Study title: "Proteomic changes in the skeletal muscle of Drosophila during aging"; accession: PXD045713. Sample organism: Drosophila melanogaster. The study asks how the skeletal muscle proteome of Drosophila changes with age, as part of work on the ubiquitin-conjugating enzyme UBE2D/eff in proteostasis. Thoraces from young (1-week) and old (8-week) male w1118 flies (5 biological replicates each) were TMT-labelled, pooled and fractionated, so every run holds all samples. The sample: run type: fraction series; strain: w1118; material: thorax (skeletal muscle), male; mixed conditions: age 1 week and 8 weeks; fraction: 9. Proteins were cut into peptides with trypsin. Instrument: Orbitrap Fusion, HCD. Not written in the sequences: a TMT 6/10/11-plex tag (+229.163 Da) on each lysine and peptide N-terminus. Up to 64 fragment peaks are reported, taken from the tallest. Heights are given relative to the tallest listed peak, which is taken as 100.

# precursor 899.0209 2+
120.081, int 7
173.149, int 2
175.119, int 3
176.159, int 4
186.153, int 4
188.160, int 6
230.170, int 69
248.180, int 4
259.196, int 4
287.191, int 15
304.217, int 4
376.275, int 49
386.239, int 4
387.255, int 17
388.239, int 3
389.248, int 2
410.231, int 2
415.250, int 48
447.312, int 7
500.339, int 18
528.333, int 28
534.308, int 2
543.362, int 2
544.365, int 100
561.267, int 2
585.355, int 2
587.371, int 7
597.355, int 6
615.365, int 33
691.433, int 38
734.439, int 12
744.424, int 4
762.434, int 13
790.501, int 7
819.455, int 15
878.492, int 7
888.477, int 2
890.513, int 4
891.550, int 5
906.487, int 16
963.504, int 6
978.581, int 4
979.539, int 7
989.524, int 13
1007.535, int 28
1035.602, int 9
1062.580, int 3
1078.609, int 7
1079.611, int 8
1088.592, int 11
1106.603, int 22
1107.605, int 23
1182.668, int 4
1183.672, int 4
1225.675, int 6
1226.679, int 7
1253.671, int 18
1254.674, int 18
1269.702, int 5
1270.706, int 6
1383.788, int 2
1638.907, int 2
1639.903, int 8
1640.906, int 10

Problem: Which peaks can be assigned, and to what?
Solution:
376.275 → y1 +K
447.312 → y2 +A
544.365 → y3 +P
691.433 → y4 +F
790.501 → y5 +V
891.550 → y6 +T
978.581 → y7 +S
1035.602 → y8 +G
1182.668 → y9 +F
1269.702 → y10 +S
287.191 → b1 +G
415.250 → b2 +Q
528.333 → b3 +L
615.365 → b4 +S
762.434 → b5 +F
819.455 → b6 +G
906.487 → b7 +S
1007.535 → b8 +T
1106.603 → b9 +V
1253.671 → b10 +F
597.355 → b4-18
744.424 → b5-18
888.477 → b7-18
989.524 → b8-18
1088.592 → b9-18
259.196 → a1
387.255 → a2
500.339 → a3
587.371 → a4
734.439 → a5
878.492 → a7
979.539 → a8
1078.609 → a9
1225.675 → a10
120.081 → imm. F
230.170 → tag ion
1079.611 → a9 M+1
1107.605 → b9 M+1
1183.672 → y9 M+1
1226.679 → a10 M+1
1254.674 → b10 M+1
1270.706 → y10 M+1

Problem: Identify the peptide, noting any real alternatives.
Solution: {"GQLSFGSTVFPAK": "99%"}

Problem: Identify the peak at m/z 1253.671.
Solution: m/z 1253.671 = b10; the first 10 residues (GQLSFGSTVF), charge 1+.

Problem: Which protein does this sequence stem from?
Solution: Xaa-Pro aminopeptidase ApepP (ApepP, Q9VJG0), residues 443 to 455.